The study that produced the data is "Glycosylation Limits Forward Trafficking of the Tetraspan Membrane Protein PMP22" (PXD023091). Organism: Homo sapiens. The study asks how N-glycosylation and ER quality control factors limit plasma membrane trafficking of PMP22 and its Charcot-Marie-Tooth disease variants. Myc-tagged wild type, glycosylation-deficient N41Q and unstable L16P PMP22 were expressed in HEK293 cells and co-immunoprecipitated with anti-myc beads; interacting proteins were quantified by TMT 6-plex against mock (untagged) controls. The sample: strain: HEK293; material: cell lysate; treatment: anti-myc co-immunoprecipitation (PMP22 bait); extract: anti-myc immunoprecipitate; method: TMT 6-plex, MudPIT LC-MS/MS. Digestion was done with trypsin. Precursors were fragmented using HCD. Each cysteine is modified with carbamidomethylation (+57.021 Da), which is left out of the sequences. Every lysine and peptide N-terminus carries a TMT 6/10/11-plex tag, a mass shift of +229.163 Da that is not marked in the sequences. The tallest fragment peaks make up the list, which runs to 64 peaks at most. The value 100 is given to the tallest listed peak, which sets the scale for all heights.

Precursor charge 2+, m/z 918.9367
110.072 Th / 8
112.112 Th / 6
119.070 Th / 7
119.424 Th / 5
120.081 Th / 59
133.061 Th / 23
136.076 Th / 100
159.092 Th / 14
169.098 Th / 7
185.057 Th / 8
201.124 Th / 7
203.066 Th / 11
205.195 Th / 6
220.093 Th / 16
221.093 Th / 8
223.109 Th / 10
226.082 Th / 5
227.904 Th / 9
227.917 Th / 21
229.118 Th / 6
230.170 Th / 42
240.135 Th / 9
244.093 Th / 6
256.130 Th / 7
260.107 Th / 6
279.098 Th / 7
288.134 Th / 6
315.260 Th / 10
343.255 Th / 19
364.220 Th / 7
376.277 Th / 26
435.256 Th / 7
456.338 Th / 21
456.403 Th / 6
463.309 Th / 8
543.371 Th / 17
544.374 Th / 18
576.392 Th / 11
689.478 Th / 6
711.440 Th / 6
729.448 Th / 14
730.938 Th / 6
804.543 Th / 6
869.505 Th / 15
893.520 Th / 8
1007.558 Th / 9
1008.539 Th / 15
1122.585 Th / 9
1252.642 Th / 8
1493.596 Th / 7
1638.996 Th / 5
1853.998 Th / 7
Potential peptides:
- LISWYDNEFGYSN	99%
Elemental formula: C83[13C]4H118N17[15N]O26 | Calculated monoisotopic mass: 1835.8569 Da | Explained intensity: 56% | Backbone bonds with an ion: 6 of 12 | From protein: Glyceraldehyde-3-phosphate dehydrogenase (GAPDH, P04406) | Neutral mass: 1835.859 Da | Order not fixed by the main ion series: Y5-Y11
Peak identities: y1+ = 133.06 | y2+ = 220.09 | b1+ = 343.26 | b2+ = 456.34 | b3+ = 543.37 | b4+ = 729.45 | y2-NH3+ = 203.07 | b4-H2O+ = 711.44 | a1+ = 315.26 | internal IS = 201.12 | internal GY = 221.09 | internal NE-H2O = 226.08 | internal NE = 244.09 | internal YD = 279.10 | F immonium = 120.08 | Y immonium = 136.08 | W immonium = 159.09 | intact tag = 230.17